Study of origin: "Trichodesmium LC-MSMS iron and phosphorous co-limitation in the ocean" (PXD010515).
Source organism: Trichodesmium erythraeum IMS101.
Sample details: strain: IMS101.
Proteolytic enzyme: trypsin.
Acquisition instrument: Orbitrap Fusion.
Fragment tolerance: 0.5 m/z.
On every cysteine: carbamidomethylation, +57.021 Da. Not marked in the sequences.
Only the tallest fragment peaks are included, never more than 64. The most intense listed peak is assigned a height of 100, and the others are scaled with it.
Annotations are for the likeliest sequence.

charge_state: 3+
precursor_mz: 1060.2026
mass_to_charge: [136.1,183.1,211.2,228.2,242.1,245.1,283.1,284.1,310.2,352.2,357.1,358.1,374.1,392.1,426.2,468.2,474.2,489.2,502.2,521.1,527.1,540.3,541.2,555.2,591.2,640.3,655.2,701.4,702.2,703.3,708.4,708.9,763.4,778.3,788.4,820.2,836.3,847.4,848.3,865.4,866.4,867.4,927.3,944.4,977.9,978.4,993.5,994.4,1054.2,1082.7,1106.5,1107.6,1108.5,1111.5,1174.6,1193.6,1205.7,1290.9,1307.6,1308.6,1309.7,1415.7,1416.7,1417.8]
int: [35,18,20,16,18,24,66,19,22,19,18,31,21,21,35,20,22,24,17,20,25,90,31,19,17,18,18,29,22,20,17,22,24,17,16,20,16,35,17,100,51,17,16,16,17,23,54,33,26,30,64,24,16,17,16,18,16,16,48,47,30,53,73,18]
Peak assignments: imm. Y 136.1 | y4++ 242.1 | a2 283.1 | y3-NH3 352.2 | b3 426.2 | a4 or y14+++ 527.1 | y5 540.3 | y5 M+1 541.2 | b4 555.2 | a5 640.3 | y6 655.2 | y13++ 708.4 | b6-H2O 778.3 | y16++ 847.4 | y8 865.4 | y8 M+1 866.4 | b17-H2O++ or y18++ 978.4 | y9 993.5 | y9 M+1 994.4 | parent-H2O+++ 1054.2 | y10 1106.5 | y10 M+1 1107.6 | y11 1205.7 | y13 1415.7
Proposed peptide: YFDELQDAIEYVGGYPIVIKPLDGNHGR
ID confidence: 0.90
Competing matches: none
Mods: none
Molecular formula: C146H216N36O44
Calculated mass: 3177.5771 Da
Matched intensity: 49%
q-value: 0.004
Organism: Trichodesmium erythraeum
Observed mass: 3177.586 Da
Residues whose order the peaks leave open: Y1-D3, L5-V12, G13-Y15, P16-I17, P21-L22, N25-R28